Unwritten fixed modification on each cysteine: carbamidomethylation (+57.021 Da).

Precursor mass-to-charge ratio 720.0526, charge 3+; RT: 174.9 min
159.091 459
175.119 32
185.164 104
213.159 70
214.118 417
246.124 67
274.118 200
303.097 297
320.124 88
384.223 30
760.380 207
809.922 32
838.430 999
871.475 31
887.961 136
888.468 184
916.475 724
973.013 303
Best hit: VNLGVGVYCNEEGRIPLLR, probability 0.90
Modified residues: only the fixed ones; Formula: C94H156N28O28S; Matched intensity: 70%; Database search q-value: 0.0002; Protein: Aminotransferase (tyrB, Q88LG1); Position in protein: 31-49; Precursor neutral mass: 2157.136 Da; Order not shown by the fragments: V1-N2, Y8-L18
Assignments: y1 +R 175.119, y12^2 760.380, y13^2 +V 809.922, y14^2 +G 838.430, y15^2 +V 887.961, y16^2 +G 916.475, y17^2 +L 973.013, b2 +VN 214.118, b4 +LG 384.223, y15^2+i 888.468

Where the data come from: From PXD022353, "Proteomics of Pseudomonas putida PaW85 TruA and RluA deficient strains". The origin of the sample is Pseudomonas putida KT2440. Digestion of the proteins employed trypsin. Recorded on LTQ Orbitrap XL.